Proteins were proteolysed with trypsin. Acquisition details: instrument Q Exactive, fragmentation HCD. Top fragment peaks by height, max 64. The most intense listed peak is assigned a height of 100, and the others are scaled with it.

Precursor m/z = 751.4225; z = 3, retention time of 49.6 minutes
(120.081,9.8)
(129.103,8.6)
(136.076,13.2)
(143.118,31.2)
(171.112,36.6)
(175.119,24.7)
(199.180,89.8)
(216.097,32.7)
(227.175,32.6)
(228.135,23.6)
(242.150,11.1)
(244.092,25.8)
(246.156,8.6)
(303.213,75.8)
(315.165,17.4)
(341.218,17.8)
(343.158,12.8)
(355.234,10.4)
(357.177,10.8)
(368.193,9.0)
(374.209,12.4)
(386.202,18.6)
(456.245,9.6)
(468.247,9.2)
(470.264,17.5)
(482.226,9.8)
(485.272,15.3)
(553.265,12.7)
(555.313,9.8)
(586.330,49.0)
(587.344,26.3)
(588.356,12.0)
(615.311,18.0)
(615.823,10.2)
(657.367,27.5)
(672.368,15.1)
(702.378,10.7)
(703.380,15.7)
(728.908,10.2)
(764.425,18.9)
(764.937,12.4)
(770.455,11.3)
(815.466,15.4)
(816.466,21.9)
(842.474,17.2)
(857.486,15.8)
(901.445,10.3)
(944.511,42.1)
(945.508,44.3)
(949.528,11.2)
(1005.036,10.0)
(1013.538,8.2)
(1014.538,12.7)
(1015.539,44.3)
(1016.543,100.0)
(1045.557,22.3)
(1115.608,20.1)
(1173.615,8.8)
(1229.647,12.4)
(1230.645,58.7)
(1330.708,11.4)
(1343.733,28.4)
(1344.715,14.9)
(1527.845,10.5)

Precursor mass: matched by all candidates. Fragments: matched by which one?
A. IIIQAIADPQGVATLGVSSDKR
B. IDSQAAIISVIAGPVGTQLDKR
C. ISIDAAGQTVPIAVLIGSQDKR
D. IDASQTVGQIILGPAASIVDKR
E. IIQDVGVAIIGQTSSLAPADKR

E: IIQDVGVAIIGQTSSLAPADKR. Count of matched b and y ions: 4 for A, 2 for B, 2 for C, 3 for D and 22 for E.

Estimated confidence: 0.99
Ions assigned: 143.12 -> int VA-CO, 171.11 -> int VA, 175.12 -> y1, 199.18 -> a2, 216.10 -> int QD-CO, 227.18 -> b2, 228.14 -> int GVA, 242.15 -> int IQ, 244.09 -> int QD, 303.21 -> y2, 315.17 -> int ADK, 341.22 -> int GVAI, 355.23 -> b3, 357.18 -> int IQD, 456.25 -> int IQDV, 470.26 -> b4, 586.33 -> y5, 615.82 -> y12^2, 657.37 -> y6, 672.37 -> y13^2, 728.91 -> y14^2, 764.43 -> y15^2, 770.46 -> y7, 842.47 -> y17^2, 857.49 -> y8, 944.51 -> y9, 945.51 -> y9 iso1, 949.53 -> y19^2, 1005.04 -> y20-NH3^2, 1013.54 -> y20^2, 1045.56 -> y10, 1173.62 -> y11, 1230.65 -> y12, 1343.73 -> y13, 1527.85 -> y15